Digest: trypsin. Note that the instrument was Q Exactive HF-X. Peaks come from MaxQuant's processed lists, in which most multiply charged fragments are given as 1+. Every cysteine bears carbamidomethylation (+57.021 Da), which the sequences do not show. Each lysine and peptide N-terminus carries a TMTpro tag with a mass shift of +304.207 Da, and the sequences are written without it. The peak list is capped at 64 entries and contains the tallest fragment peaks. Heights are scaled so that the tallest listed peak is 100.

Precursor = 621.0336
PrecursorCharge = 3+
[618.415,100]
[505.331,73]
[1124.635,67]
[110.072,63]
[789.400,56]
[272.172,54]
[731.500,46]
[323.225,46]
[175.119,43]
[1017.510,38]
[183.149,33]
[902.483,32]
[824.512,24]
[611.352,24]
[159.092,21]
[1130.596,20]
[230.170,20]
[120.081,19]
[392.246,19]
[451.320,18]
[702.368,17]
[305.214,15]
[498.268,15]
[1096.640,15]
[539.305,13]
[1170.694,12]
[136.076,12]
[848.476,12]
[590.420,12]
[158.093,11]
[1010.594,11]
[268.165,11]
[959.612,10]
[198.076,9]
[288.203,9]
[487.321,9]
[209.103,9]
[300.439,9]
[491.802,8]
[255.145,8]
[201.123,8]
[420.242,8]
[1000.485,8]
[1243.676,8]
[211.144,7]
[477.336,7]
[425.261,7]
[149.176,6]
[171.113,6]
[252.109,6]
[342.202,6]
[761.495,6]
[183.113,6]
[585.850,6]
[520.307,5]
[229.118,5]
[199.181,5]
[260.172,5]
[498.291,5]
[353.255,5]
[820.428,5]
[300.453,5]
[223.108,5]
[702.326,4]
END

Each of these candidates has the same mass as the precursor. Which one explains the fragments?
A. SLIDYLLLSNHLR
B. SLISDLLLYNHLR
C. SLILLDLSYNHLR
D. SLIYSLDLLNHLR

Best fit: C

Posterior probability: 0.99
Peaks accounted for:
110.072 immonium H
136.076 immonium Y
158.093 y1-NH3
175.119 y1
183.113 internal LS-H2O
201.123 internal LS
229.118 internal LD
252.109 internal NH
288.203 y2
305.214 tag ion
342.202 internal LLD
392.246 b1
425.261 y3
477.336 a2
487.321 b2-H2O
505.331 b2
539.305 y4
590.420 a3
618.415 b3
702.368 y5
731.500 b4
789.400 y6
902.483 y7
959.612 b6
1000.485 y8-NH3
1017.510 y8
1130.596 y9
1243.676 y10